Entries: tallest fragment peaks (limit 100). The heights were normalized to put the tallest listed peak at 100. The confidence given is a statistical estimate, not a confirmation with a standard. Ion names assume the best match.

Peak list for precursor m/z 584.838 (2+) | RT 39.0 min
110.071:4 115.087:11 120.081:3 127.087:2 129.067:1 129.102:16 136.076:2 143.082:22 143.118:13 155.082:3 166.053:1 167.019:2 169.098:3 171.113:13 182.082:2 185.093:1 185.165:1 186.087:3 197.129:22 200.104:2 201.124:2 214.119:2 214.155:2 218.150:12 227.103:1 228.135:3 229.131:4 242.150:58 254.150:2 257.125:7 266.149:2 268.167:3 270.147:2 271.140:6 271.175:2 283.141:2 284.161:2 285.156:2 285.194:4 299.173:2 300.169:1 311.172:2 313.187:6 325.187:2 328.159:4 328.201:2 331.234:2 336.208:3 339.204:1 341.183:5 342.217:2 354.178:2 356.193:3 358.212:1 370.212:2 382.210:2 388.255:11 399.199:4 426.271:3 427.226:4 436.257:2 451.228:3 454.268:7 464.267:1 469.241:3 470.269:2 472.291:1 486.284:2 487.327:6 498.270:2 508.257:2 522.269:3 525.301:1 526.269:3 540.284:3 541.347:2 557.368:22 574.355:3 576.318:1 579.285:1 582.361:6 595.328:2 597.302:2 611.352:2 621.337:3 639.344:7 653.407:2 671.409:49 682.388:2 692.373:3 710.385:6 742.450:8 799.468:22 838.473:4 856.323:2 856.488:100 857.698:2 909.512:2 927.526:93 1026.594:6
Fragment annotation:
218.150	y2 +KA
331.234	y3 +I
388.255	y4 +G
487.327	y5 +V
574.355	y6 +S
671.409	y7 +P
336.208	y7 2+
742.450	y8 +A
799.468	y9 +G
856.488	y10 +G
927.526	y11 +A
464.267	y11 2+
1026.594	y12 +V
143.082	b2 +AA
242.150	b3 +V
313.187	b4 +A
370.212	b5 +G
427.226	b6 +G
498.270	b7 +A
201.124	y2-NH3
838.473	y10-H2O
909.512	y11-H2O
115.087	a2
214.155	a3
285.194	a4
470.269	a7
129.067	internal AG
143.118	internal AV-CO
169.098	internal AP
171.113	internal AV
185.093	internal PS
186.087	internal AGG
228.135	internal VAG
257.125	internal AGGA
266.149	internal PSV-H2O
283.141	internal GGAP
284.161	internal PSV
285.156	internal VAGG
299.173	internal AVAG
341.183	internal PSVG
454.268	internal PSVGI
582.361	internal PSVGIK
Putative peptide: AAVAGGAPSVGIKA
Confidence: 99%
Theoretical neutral mass: 1167.6612 Da; Backbone bonds with an ion: 11 of 13; Source protein: Proteasome subunit alpha type-2 (PSMA2, P25787); Protein positions: 27-40; Species: Homo sapiens; Observed mass: 1167.661 Da

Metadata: Species listed for the study: Escherichia coli and Homo sapiens. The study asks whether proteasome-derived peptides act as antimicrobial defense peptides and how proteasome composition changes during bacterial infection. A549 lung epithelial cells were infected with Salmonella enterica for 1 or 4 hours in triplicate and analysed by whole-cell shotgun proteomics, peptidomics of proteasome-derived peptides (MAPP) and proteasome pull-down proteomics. Recorded for this sample: strain: A549; material: cells. The peptides were measured without protease digestion. Acquisition: HCD on Orbitrap Exploris 480.